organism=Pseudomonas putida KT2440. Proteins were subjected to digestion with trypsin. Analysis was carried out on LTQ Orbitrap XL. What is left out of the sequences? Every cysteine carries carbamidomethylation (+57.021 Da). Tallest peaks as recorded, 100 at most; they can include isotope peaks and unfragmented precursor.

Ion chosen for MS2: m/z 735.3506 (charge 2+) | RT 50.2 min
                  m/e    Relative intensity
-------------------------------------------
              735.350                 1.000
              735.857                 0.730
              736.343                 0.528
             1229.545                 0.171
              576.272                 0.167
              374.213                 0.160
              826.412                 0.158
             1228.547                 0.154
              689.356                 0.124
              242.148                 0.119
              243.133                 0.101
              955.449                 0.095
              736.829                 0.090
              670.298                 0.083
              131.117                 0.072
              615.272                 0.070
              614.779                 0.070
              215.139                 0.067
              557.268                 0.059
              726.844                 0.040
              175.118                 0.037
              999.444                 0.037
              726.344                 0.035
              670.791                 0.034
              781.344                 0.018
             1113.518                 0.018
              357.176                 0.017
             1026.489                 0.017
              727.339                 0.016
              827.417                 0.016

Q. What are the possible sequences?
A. LQDSAEHLSDQAR [almost certain, 99%]

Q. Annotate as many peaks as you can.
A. y1 = 175.118, b2 = 242.148, b3 = 357.176, y3 = 374.213, y10++ = 557.268, y5 = 576.272, y11++ = 614.779, y12-NH3++ = 670.298, y6 = 689.356, precursor-H2O++ = 726.344, precursor-NH3++ = 726.844, precursor-NH3++ isotope = 727.339, precursor++ = 735.350, precursor++ isotope = 735.857, b7 = 781.344, y7 = 826.412, y7 isotope = 827.417, y8 = 955.449, y9 = 1026.489, y10 = 1113.518, y11 = 1228.547, y11 isotope = 1229.545